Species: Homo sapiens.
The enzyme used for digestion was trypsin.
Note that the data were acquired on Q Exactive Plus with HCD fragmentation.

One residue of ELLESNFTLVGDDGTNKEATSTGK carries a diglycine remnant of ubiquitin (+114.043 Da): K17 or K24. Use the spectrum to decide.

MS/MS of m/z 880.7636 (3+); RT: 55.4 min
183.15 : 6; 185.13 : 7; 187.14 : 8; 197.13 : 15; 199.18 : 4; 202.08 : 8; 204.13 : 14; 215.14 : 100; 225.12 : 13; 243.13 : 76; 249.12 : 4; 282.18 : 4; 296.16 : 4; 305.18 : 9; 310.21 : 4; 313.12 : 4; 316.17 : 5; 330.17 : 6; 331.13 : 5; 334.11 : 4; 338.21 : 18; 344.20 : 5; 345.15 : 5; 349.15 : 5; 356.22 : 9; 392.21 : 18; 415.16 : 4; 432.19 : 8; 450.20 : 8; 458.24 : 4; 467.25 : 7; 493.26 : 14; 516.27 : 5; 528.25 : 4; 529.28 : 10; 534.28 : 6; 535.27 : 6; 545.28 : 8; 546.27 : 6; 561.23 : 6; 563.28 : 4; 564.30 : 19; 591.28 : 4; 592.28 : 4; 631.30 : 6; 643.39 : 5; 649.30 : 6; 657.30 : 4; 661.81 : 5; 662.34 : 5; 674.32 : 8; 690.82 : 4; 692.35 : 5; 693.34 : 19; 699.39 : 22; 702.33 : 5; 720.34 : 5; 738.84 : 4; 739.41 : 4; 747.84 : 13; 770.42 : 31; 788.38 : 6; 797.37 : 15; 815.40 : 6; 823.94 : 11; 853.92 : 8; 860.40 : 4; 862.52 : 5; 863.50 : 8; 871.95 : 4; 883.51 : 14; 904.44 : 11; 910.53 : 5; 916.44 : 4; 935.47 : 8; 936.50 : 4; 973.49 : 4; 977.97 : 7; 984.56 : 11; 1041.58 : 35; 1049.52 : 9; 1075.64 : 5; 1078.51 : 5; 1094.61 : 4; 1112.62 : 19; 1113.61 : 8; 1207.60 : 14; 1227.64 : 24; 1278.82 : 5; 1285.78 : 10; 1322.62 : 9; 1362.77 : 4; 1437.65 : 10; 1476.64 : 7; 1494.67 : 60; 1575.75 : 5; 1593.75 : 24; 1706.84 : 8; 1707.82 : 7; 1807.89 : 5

Judged by y4 at 392.21, y6 at 564.30 and y7 at 693.34, the fit is to K17 and not to K24. The peptide is ELLESNFTLVGDDGTNK(gg)EATSTGK, with the modification on K17.

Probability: 0.99
Fragment matches:
- 215.14: a2
- 243.13: b2
- 1494.67: y14
- 1593.75: y15
- 564.30: y6
- 693.34: y7
- 338.21: b3-H2O
- 392.21: y4
- 797.37: y15 2+
- 204.13: y2
- 493.26: y5
- 1207.60: y11
- 747.84: y14 2+
- 225.12: b2-H2O
- 904.44: y17 2+
- 1437.65: y13
- 305.18: y3
- 1322.62: y12
- 356.22: b3
- 1049.52: y9
- 853.92: y16 2+
- 935.47: y8
- 450.20: internal SNFT
- 1706.84: y16
- 202.08: internal SN
- 1476.64: y14-H2O
- 977.97: y18 2+
- 467.25: b4-H2O
- 815.40: b7-H2O
- 788.38: y15-H2O 2+
- 330.17: internal LES
- 661.81: y12 2+
- 1807.89: y17
- 1078.51: y20 2+
- 349.15: internal SNF
- 331.13: internal ESN
- 516.27: y9-H2O 2+
- 249.12: internal FT
- 313.12: internal ESN-H2O
- 738.84: y14-H2O 2+
- 916.44: b8-H2O